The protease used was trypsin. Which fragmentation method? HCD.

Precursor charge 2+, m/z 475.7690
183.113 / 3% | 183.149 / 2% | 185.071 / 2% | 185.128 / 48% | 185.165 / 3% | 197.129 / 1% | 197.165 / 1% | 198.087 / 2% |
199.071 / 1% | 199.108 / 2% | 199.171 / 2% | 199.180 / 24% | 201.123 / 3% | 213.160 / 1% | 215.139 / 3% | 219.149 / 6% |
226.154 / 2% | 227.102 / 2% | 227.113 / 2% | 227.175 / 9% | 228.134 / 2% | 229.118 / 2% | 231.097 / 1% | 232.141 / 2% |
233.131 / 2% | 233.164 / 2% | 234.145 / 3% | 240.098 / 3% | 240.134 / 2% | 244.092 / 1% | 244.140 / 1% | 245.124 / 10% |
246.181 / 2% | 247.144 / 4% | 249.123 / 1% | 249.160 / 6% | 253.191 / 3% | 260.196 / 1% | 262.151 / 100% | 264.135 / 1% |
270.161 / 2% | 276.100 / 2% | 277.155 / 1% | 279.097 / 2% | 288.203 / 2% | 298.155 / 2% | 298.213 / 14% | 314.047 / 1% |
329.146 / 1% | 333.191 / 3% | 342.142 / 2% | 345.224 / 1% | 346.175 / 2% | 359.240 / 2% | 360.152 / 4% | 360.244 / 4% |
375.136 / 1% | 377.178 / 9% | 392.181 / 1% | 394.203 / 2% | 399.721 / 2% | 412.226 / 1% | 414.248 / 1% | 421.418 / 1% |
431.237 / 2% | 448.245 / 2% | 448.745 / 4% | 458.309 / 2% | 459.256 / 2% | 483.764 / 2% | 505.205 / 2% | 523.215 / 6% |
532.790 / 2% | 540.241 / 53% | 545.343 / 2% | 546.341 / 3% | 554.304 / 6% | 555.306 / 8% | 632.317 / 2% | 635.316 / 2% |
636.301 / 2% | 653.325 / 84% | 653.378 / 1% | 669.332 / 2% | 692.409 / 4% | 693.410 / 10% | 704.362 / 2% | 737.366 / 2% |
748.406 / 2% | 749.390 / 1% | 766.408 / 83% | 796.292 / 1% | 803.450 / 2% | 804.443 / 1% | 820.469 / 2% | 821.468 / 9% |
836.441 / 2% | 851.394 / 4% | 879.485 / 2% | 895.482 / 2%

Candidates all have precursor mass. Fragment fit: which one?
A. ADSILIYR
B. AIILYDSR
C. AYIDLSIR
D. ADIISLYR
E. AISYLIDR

The answer is B. The counts of b and y ions that match are 1 for A, 8 for B, 2 for C, 1 for D and 3 for E.

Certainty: 99%
Peak labels:
262.151 → y2
377.178 → y3
540.241 → y4
653.325 → y5
766.408 → y6
879.485 → y7
185.128 → b2
298.213 → b3
244.140 → y2-H2O
245.124 → y2-NH3
360.152 → y3-NH3
523.215 → y4-NH3
635.316 → y5-H2O
636.301 → y5-NH3
199.180 → int. II-CO
227.175 → int. II
249.160 → int. LY-CO
277.155 → int. LY
279.097 → int. YD
392.181 → int. LYD
Probable co-eluting peptide: KQFSLGIR, 2+, precursor 474.78. Ions: y2 288.203, y3 345.224, y4 458.309, y5 545.343, y6 692.409, y7 820.469